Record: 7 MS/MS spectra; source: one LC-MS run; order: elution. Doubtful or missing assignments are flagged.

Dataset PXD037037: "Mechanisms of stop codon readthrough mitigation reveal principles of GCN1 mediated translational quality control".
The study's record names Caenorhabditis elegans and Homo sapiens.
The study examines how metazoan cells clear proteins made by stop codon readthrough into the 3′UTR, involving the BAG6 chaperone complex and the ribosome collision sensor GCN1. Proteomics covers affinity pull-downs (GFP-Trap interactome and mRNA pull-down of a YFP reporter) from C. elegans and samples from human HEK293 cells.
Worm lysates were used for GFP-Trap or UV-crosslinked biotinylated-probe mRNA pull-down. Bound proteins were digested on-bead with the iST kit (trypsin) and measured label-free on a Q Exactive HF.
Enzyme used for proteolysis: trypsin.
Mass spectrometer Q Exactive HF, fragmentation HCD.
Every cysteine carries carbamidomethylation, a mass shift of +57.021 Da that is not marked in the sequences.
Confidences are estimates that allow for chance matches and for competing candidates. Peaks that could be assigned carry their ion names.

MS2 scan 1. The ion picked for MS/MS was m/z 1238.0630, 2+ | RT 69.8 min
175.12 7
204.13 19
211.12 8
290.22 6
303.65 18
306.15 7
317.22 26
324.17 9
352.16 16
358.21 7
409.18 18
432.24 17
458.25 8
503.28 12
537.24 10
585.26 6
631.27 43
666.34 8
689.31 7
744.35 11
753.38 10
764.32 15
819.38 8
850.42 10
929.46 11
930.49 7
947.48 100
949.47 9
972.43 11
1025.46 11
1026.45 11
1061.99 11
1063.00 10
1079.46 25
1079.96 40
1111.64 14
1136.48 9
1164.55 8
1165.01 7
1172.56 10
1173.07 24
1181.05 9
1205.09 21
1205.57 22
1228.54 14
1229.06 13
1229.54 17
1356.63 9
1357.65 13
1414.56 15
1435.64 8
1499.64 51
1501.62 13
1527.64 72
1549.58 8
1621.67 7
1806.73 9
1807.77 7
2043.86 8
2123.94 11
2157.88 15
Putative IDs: no peptide assigned

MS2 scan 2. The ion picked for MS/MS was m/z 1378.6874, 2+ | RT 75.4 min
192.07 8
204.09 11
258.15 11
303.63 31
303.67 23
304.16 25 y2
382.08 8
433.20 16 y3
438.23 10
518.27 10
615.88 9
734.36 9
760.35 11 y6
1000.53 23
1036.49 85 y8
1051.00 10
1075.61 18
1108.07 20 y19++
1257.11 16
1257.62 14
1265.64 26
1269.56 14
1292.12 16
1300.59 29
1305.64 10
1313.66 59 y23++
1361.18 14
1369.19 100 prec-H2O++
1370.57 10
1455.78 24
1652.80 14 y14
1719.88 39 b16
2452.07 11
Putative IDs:
1. EPNAEVPRPIPHIGPDYIPTEEER selected as M+1 - good, 90%
Bonds covered: 7 of 23

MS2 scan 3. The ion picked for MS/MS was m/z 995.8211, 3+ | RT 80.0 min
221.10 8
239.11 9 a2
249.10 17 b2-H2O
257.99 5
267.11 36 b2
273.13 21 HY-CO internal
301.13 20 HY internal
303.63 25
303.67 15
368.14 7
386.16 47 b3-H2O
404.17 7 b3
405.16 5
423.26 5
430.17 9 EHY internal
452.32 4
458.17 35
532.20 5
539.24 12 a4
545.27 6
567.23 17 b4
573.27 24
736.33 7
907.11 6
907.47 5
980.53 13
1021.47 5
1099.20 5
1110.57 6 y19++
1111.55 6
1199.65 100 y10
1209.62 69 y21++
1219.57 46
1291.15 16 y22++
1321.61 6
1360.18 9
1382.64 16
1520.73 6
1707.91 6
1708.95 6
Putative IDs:
1. HEHYPTPSGWQPPRDPPPNLPYFVR selected as M+1 - tentative, 60%
2. another sequence or form - tentative, 40%

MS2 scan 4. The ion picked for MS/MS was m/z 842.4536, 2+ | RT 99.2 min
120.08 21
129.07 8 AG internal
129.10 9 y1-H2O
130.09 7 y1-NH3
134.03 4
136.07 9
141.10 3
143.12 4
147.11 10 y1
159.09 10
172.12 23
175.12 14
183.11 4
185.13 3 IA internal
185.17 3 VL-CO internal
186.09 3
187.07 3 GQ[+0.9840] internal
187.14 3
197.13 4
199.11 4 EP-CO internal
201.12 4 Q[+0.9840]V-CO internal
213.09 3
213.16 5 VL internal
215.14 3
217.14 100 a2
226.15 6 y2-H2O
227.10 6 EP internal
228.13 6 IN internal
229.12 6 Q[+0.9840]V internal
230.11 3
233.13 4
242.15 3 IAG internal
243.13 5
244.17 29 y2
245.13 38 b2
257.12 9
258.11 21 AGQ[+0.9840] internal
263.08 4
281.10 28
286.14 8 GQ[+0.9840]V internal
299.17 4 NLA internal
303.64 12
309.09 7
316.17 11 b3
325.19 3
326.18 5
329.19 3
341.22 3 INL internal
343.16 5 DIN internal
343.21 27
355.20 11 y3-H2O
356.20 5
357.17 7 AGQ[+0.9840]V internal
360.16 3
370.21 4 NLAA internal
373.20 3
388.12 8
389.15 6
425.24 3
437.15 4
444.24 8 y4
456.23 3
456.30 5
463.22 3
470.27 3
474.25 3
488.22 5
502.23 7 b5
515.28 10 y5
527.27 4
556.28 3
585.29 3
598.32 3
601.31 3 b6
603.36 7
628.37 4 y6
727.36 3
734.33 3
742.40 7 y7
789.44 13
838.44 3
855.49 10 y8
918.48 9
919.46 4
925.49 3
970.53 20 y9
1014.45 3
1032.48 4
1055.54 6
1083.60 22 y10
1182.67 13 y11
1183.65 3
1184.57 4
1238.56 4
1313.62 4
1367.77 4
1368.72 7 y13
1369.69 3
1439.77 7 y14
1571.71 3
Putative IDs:
1. MIAGQ[+0.9840]VLDINLAAEPK - firm, 98%
Mass error: +0.8 ppm | Bonds covered: 12 of 15

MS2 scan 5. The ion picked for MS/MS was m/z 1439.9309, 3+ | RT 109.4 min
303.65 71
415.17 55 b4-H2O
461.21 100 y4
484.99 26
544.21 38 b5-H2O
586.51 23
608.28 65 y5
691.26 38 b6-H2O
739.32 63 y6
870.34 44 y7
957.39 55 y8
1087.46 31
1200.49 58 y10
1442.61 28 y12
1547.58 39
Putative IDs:
1. EGVM[+15.9949]EFLLANHPLDCPICDQGGECDLQ[+0.9840]DQSMMFGNDR selected as M+2 - speculative, 35%
2. EGVM[+15.9949]EFLLAN[+0.9840]HPLDCPICDQGGECDLQDQSMMFGNDR selected as M+2 - speculative, 10%
3. EGVM[+15.9949]EFLLANHPLDCPICDQGGECDLQDQSMMFGNDR selected as M+3 - speculative, 5%
4. another sequence or form - tentative, 50%
Deamidation and a 13C precursor both add about 1 Da.

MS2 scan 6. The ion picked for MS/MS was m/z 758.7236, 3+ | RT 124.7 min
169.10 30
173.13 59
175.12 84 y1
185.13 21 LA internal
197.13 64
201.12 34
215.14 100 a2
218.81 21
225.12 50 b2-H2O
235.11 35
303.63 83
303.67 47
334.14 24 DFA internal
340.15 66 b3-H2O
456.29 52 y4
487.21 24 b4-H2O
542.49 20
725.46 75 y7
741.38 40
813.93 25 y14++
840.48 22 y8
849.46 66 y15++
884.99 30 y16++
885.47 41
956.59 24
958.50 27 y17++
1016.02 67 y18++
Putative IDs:
1. ELDFAACVEERLDGVIPLAR selected as M+1 - good, 90%
Bonds covered: 9 of 19

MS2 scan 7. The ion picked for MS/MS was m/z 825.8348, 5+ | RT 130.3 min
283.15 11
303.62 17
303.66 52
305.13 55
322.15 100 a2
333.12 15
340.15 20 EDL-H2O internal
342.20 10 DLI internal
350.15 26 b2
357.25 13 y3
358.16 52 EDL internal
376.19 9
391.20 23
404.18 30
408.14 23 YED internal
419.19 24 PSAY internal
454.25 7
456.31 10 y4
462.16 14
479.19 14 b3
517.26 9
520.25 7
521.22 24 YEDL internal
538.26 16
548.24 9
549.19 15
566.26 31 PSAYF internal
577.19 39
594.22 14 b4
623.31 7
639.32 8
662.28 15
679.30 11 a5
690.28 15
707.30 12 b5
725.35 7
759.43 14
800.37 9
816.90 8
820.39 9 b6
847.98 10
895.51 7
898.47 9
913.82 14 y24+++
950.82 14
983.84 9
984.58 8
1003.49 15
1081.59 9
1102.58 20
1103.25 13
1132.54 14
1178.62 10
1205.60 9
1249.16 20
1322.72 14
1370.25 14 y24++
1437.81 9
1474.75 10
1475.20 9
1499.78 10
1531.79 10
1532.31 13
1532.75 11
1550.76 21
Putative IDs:
1. WYEDLIPSAYFPHSQTM[+15.9949]IHLLQALDVANRLEVIPK selected as M+1 - tentative, 55%
2. another sequence or form - tentative, 45%